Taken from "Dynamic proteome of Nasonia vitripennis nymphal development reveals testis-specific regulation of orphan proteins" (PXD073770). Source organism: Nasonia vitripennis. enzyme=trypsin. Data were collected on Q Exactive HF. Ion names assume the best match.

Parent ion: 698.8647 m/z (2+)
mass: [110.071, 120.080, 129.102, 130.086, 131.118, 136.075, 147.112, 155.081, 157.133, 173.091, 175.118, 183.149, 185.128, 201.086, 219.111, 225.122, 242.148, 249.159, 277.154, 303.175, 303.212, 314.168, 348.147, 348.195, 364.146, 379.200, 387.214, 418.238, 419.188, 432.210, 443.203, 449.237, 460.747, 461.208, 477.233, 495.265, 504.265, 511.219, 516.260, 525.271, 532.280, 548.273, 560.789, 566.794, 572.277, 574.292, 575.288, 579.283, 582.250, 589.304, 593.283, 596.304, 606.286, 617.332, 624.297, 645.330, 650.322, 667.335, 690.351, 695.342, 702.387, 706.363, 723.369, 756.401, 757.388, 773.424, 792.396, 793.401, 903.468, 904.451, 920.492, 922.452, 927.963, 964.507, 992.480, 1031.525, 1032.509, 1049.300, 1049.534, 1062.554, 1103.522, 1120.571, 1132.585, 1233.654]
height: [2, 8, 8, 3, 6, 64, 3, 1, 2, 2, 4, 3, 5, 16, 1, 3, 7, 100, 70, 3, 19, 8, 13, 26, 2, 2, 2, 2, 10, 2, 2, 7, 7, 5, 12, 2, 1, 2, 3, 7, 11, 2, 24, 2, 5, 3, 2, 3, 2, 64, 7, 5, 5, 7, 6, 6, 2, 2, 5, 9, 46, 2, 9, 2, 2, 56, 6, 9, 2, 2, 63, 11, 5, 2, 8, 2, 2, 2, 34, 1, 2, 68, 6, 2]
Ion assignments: 147.112 = y1+ +K | 303.212 = y2+ +R | 418.238 = y3+ +D | 532.280 = y4+ +N | 589.304 = y5+ +G | 702.387 = y6+ +I | 773.424 = y7+ +A | 387.214 = y7++ | 920.492 = y8+ +F | 460.747 = y8++ | 1049.534 = y9+ +E | 525.271 = y9++ | 1120.571 = y10+ +A | 560.789 = y10++ | 1233.654 = y11+ +L | 617.332 = y11++ | 277.154 = b2+ +YL | 348.195 = b3+ +A | 477.233 = b4+ +E | 624.297 = b5+ +F | 695.342 = b6+ +A | 129.102 = y1-H2O+ | 130.086 = y1-NH3+ | 572.277 = y5-NH3+ | 756.401 = y7-NH3+ | 903.468 = y8-NH3+ | 1031.525 = y9-H2O+ | 1032.509 = y9-NH3+ | 516.260 = y9-H2O++ | 606.286 = b5-H2O+ | 249.159 = a2+ | 449.237 = a4+ | 596.304 = a5+ | 690.351 = precursor-NH3++ | 157.133 = int. LA-CO | 173.091 = int. AE-CO | 185.128 = int. LA | 201.086 = int. AE | 219.111 = int. FA | 242.148 = int. AIG | 314.168 = int. LAE | 419.188 = int. AEFA | 120.080 = Imm-F | 136.075 = Imm-Y
Top candidate: YLAEFAIGNDRK
Confidence: 0.99
Modifications: none; Chemical formula: C63H97N17O19; Cleavages seen: 11 of 11; Protein match: 14-3-3 protein epsilon (100114066, A0A7M7H8P9); Residues: 131-142; Species: Nasonia vitripennis; Residues whose order the peaks leave open: none